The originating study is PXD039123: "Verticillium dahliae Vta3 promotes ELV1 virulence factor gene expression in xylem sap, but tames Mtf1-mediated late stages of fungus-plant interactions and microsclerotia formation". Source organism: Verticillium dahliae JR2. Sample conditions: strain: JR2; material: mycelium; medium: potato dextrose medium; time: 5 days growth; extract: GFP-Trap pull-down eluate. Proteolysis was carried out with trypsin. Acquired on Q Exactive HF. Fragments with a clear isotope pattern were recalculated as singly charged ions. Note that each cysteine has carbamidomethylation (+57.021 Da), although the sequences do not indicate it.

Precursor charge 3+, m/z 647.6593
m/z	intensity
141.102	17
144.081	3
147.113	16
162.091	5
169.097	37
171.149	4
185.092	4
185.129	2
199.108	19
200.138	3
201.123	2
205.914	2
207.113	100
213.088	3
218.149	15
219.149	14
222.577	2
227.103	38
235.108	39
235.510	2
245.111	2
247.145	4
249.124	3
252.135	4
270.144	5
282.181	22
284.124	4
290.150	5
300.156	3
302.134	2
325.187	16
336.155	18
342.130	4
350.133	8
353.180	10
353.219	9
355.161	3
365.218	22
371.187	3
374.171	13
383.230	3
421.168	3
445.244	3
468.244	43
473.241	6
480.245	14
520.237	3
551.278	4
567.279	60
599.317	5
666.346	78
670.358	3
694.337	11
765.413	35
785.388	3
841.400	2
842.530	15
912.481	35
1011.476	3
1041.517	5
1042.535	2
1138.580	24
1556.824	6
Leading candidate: SFTPALADPEFVVSDFAK
Confidence in the match: 0.99
Modified residues: none; Error: -0.3 ppm; Share of listed intensity explained: 88%; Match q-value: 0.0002; Observed mass: 1939.956 Da; Stretches of unproven order: S1-F2, P4-D8
Annotated peaks: 147.11: y1; 218.15: y2; 365.22: y3; 480.25: y4; 567.28: y5; 666.35: y6; 765.41: y7; 912.48: y8; 1041.52: y9; 1138.58: y10; 235.11: b2; 336.16: b3; 200.14: y2-H2O; 201.12: y2-NH3; 599.32: b6-H2O; 670.36: b7-H2O; 785.39: b8-H2O; 1011.48: b10-H2O; 207.11: a2; 141.10: internal-PA-CO; 169.10: internal-PA; 185.09: internal-DP-CO; 185.13: internal-AL; 199.11: internal-TP; 213.09: internal-DP; 219.15: internal-FV-CO; 227.10: internal-PE; 247.15: internal-FV; 249.12: internal-FT; 252.14: internal-TPA-H2O; 270.14: internal-TPA; 282.18: internal-PAL; 284.12: internal-ADP; 300.16: internal-LAD; 302.13: internal-VSD; 342.13: internal-DPE; 350.13: internal-SDF; 353.22: internal-PALA; 374.17: internal-PEF; 383.23: internal-TPAL; 421.17: internal-SDFA; 468.24: internal-PALAD; 473.24: internal-PEFV